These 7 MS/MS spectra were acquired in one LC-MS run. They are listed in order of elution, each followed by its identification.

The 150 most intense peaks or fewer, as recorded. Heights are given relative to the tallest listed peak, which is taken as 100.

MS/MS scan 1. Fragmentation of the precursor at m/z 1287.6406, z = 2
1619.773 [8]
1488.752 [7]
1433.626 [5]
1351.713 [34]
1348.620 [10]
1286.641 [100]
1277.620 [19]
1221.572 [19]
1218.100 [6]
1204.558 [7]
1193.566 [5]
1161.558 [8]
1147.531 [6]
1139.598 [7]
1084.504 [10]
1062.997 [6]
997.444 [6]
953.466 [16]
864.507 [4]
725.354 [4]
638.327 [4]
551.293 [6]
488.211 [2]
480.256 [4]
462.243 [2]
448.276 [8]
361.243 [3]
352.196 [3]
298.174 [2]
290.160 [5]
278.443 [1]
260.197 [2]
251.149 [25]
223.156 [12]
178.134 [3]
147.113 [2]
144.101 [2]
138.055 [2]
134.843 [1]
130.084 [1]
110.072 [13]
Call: HLTQASSIDMHPDFQTTTLSTLK picked at isotope +2, 0.99
Monoisotopic mass: 2571.2639 Da
Explained intensity: 90%
Backbone bonds with an ion: 16 of 22
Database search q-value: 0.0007
Species: Gallus gallus
Precursor neutral mass: 2573.267 Da (M+2 peak)
Identified fragments: 110.072 imm. H; 130.084 y1-NH3+; 147.113 y1+; 223.156 a2+; 251.149 b2+; 260.197 y2+; 352.196 b3+; 361.243 y3+; 448.276 y4+; 462.243 b4-H2O+; 480.256 b4+; 488.211 int. PDFQ; 551.293 b5+; 638.327 b6+; 725.354 b7+; 864.507 y8+; 953.466 b9+; 997.444 b18-H2O++; 1062.997 b19++; 1084.504 b10+; 1161.558 y21++; 1193.566 a11+; 1204.558 b11-NH3+; 1218.100 y22++; 1221.572 b11+; 1277.620 precursor-H2O++; 1286.641 precursor++; 1351.713 y12+; 1433.626 b13+; 1488.752 y13+; 1619.773 y14+

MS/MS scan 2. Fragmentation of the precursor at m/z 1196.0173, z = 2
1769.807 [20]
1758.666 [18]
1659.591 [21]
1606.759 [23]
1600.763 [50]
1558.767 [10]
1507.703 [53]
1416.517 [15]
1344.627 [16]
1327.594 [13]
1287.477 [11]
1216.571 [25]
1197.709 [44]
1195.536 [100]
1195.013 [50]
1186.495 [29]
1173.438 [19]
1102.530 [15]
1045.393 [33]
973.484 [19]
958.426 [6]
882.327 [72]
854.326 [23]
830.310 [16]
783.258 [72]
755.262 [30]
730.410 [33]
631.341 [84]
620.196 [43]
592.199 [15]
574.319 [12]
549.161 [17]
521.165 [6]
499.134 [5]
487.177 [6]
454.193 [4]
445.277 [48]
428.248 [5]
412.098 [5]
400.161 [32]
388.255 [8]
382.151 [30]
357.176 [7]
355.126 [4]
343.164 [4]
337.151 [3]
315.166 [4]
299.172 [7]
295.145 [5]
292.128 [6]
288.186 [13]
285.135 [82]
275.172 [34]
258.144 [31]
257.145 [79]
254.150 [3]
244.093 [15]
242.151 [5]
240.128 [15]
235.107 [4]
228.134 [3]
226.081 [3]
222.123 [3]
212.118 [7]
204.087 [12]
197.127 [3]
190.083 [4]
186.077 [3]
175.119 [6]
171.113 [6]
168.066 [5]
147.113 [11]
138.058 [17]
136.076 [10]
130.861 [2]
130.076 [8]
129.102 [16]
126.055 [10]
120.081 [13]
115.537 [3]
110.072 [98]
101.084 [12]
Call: HFDC[+45.9877]AYVYQNENEVGEGIQK picked at isotope +2, 0.99
Monoisotopic mass: 2388.0151 Da
Explained intensity: 79%
Backbone bonds with an ion: 17 of 19
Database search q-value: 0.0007
Species: Gallus gallus
Precursor neutral mass: 2390.020 Da (M+2 peak)
Identified fragments: 110.072 imm. H; 120.081 imm. F; 129.102 y1-H2O+; 136.076 imm. Y; 147.113 y1+; 171.113 int. GI; 226.081 int. NE-H2O; 235.107 int. AY; 242.151 int. IQ; 244.093 int. NE; 257.145 a2+; 258.144 y2-NH3+; 275.172 y2+; 285.135 b2+; 292.128 int. YQ; 299.172 int. GIQ; 357.176 int. GEGI; 382.151 b3-H2O+; 388.255 y3+; 400.161 b3+; 412.098 int. FDC[+45.9877]; 428.248 y4-NH3+; 445.277 y4+; 487.177 int. NENE; 499.134 int. DC[+45.9877]AY; 521.165 a4+; 549.161 b4+; 574.319 y5+; 592.199 a5+; 620.196 b5+; 631.341 y6+; 730.410 y7+; 755.262 a6+; 783.258 b6+; 830.310 b13++; 854.326 a7+; 882.327 b7+; 973.484 y9+; 1045.393 b8+; 1102.530 y10+; 1173.438 b9+; 1186.495 precursor-NH3++; 1195.013 precursor++; 1216.571 y11+; 1287.477 b10+; 1327.594 y12-NH3+; 1344.627 y12+; 1416.517 b11+; 1507.703 y13+; 1606.759 y14+; 1659.591 b13+; 1758.666 b14+; 1769.807 y15+

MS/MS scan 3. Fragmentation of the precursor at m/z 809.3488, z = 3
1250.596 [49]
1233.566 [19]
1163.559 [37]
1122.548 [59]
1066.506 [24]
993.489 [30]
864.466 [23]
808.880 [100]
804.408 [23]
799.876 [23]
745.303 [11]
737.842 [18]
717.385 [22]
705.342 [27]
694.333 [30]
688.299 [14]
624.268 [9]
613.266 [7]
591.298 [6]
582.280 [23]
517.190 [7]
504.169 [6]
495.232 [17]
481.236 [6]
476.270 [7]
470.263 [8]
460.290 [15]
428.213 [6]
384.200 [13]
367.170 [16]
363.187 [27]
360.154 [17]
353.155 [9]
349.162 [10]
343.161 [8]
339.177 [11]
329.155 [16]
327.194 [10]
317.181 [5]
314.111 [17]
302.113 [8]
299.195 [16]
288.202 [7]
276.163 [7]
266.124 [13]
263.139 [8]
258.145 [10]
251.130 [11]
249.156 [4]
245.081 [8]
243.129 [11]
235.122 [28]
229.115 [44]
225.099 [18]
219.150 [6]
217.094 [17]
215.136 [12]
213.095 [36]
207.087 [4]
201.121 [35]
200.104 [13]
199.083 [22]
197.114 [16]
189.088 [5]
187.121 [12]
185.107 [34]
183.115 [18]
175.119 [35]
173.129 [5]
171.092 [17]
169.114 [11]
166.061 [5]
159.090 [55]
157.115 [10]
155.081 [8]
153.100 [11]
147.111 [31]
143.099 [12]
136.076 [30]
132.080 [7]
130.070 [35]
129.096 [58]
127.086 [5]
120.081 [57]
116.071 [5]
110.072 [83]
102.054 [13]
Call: VEAQSDDWDTDPDFVNDISEK picked at isotope +1, 0.99
Monoisotopic mass: 2424.0241 Da
Explained intensity: 29%
Backbone bonds with an ion: 11 of 20
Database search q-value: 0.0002
Species: Gallus gallus
Precursor neutral mass: 2425.025 Da (M+1 peak)
Identified fragments: 102.054 imm. E; 120.081 imm. F; 130.070 y2-NH3++; 147.111 y1+; 159.090 imm. W; 201.121 a2+; 229.115 b2+; 258.145 y2-H2O+; 343.161 int. NDI; 360.154 int. PDF; 363.187 y3+; 428.213 b4+; 476.270 y4+; 504.169 int. SDDW; 582.280 y10++; 591.298 y5+; 705.342 y6+; 745.303 b7+; 804.408 y7+; 1066.506 y9+; 1163.559 y10+

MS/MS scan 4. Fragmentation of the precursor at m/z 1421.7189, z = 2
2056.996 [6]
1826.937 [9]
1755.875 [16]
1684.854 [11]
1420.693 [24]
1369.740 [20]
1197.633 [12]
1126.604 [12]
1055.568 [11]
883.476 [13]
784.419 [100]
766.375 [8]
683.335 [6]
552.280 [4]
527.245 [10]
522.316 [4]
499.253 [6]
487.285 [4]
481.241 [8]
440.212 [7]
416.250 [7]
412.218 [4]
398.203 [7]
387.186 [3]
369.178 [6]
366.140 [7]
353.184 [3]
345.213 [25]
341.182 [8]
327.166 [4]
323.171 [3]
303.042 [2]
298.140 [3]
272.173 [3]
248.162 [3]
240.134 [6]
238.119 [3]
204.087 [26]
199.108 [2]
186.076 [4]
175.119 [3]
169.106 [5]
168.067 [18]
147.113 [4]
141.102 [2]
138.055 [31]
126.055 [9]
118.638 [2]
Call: ASPAATADVTEAATDVTAAATAVPAEAAPTK picked at isotope +2, 0.99
Monoisotopic mass: 2839.4087 Da
Explained intensity: 66%
Backbone bonds with an ion: 16 of 30
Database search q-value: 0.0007
Species: Gallus gallus
Precursor neutral mass: 2841.423 Da (M+2 peak)
Identified fragments: 147.113 y1+; 199.108 int. PT; 238.119 b3-H2O+; 240.134 int. PAA; 248.162 y2+; 298.140 int. PAE; 327.166 b4+; 341.182 int. PAAT; 345.213 y3+; 369.178 int. PAEA; 387.186 int. TADV; 398.203 b5+; 412.218 int. PAATA; 416.250 y4+; 440.212 int. PAEAA; 481.241 b6-H2O+; 487.285 y5+; 499.253 b6+; 527.245 int. PAATAD; 552.280 b7-H2O+; 766.375 b9-H2O+; 784.419 y8+; 883.476 y9+; 1055.568 y11+; 1126.604 y12+; 1197.633 y13+; 1369.740 y15+; 1684.854 y18+; 1826.937 y20+; 2056.996 b23+

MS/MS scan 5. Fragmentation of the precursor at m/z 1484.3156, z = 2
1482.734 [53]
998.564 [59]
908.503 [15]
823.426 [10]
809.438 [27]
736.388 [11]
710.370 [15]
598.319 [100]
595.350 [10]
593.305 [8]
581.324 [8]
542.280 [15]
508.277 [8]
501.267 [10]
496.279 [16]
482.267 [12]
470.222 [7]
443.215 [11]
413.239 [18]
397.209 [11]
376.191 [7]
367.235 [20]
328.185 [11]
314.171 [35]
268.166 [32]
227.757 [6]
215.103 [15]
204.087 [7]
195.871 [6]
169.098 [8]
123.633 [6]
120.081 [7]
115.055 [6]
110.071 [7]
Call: DVVVEPAVVPEPIAVESPIAAVSVPPQEK picked at isotope +2, 0.90
Monoisotopic mass: 2964.6060 Da
Explained intensity: 57%
Backbone bonds with an ion: 9 of 28
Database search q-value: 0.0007
Precursor neutral mass: 2966.617 Da (M+2 peak)
Identified fragments: 169.098 int. PA; 215.103 b2+; 268.166 int. PAV; 314.171 b3+; 328.185 int. VVE; 367.235 int. PAVV; 397.209 int. VEPA; 413.239 b4+; 501.267 y4+; 508.277 int. PEPIA; 542.280 b5+; 598.319 y5+; 710.370 b7+; 809.438 b8+; 908.503 b9+

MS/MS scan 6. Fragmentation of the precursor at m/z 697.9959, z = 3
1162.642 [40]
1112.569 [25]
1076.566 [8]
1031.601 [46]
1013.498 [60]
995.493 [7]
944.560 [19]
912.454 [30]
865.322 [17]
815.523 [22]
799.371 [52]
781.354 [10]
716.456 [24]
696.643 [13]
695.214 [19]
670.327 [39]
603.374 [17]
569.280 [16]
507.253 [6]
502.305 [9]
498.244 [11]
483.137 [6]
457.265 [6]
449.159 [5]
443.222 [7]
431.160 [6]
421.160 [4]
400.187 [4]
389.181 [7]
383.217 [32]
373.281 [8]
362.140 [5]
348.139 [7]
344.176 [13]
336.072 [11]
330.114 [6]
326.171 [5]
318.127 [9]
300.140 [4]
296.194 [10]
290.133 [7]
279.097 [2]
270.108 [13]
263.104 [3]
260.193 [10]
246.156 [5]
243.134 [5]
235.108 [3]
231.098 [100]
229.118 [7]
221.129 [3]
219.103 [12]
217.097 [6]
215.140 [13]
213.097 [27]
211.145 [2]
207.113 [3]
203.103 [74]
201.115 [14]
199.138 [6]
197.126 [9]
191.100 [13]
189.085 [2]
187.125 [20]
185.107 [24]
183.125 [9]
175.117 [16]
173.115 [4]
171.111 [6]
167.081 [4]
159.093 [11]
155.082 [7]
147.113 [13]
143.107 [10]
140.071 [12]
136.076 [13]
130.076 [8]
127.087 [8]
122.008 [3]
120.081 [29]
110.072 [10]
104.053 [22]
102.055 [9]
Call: LGPDFC[+45.9877]ADIVTIETADHAR picked at isotope +2, 0.99
Monoisotopic mass: 2088.9609 Da
Explained intensity: 34%
Backbone bonds with an ion: 12 of 18
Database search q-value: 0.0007
Species: Gallus gallus
Precursor neutral mass: 2090.966 Da (M+2 peak)
Identified fragments: 102.055 imm. E; 110.072 imm. H; 120.081 imm. F; 171.111 b2+; 175.117 y1+; 246.156 y2+; 270.108 int. GPD; 383.217 y3+; 400.187 y7++; 483.137 int. DFC[+45.9877]A; 498.244 y4+; 507.253 y9++; 569.280 y5+; 670.327 y6+; 695.214 int. PDFC[+45.9877]AD; 781.354 y7-H2O+; 799.371 y7+; 865.322 b8+; 912.454 y8+; 995.493 y9-H2O+; 1013.498 y9+; 1112.569 y10+

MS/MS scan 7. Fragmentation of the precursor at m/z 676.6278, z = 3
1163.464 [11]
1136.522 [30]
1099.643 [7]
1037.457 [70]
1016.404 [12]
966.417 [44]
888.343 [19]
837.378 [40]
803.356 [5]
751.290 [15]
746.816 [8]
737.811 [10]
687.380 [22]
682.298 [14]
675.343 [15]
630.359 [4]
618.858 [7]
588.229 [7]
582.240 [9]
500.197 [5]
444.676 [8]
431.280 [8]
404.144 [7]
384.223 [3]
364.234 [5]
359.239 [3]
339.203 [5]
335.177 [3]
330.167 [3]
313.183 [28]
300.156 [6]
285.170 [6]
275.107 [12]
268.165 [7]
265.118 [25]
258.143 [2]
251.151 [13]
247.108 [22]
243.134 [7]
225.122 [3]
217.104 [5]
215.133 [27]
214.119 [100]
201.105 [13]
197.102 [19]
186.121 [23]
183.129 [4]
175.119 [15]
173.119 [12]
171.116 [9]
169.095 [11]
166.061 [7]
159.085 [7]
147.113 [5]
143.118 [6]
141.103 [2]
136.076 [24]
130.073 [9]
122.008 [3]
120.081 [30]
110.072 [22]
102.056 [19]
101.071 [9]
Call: EYELESLFQHYC[+45.9877]YTR picked at isotope +1, 0.99
Monoisotopic mass: 2025.8601 Da
Explained intensity: 33%
Backbone bonds with an ion: 9 of 14
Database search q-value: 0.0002
Species: Gallus gallus
Precursor neutral mass: 2026.862 Da (M+1 peak)
Identified fragments: 101.071 imm. Q; 102.056 a1+; 110.072 imm. H; 120.081 imm. F; 130.073 y2-NH3++; 136.076 imm. Y; 175.119 y1+; 265.118 a2+; 275.107 b2-H2O+; 330.167 int. LES; 404.144 b3-H2O+; 444.676 y6++; 500.197 y7-NH3++; 582.240 y8++; 588.229 y4+; 682.298 y10++; 737.811 y11-H2O++; 746.816 y11++; 751.290 y5+; 803.356 y12++; 888.343 y6+; 1016.404 y7+; 1163.464 y8+

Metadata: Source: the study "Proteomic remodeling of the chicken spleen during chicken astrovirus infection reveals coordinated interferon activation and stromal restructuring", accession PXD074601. Origin (species): Gallus gallus. Sample conditions: strain: specific-pathogen-free White Leghorn; material: spleen; time: 4 days post-infection. Digestion: trypsin. Data were collected on Q Exactive.